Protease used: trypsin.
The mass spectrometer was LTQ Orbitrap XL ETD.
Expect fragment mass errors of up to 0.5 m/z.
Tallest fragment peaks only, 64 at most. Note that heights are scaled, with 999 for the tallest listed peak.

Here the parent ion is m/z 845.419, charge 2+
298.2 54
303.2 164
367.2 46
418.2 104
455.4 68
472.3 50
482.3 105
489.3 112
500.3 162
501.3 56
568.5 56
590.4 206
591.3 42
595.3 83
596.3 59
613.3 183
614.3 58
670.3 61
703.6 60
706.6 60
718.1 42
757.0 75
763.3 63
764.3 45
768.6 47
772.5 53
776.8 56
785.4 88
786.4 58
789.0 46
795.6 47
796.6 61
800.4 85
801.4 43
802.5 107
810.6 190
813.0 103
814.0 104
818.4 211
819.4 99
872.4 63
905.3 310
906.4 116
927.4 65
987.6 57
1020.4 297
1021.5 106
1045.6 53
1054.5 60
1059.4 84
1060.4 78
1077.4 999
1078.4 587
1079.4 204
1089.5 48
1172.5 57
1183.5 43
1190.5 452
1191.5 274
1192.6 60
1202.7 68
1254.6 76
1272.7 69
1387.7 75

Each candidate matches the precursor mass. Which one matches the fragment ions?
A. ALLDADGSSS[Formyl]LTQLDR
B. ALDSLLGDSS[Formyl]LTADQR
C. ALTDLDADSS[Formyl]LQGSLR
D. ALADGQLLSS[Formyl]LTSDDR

ALDSLLGDSS[Formyl]LTADQR, labeled B.

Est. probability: 90%
Marked peaks: y2 (303.2), y3 (418.2), b5-H2O (482.3), y4 (489.3), b5 (500.3), b5 isotope (501.3), y5 (590.4), y5 isotope (591.3), b6-H2O (595.3), b6 (613.3), b6 isotope (614.3), b7 (670.3), b8 (785.4), b8 isotope (786.4), y7-H2O (800.4), y7 (818.4), y7 isotope (819.4), b9 (872.4), y8 (905.3), y8 isotope (906.4), b10 (987.6), y9 (1020.4), y9 isotope (1021.5), y10-H2O (1059.4), y10 (1077.4), y10 isotope (1078.4), y11-H2O (1172.5), y11 (1190.5), y11 isotope (1191.5), b13-H2O (1254.6), b13 (1272.7), b14 (1387.7)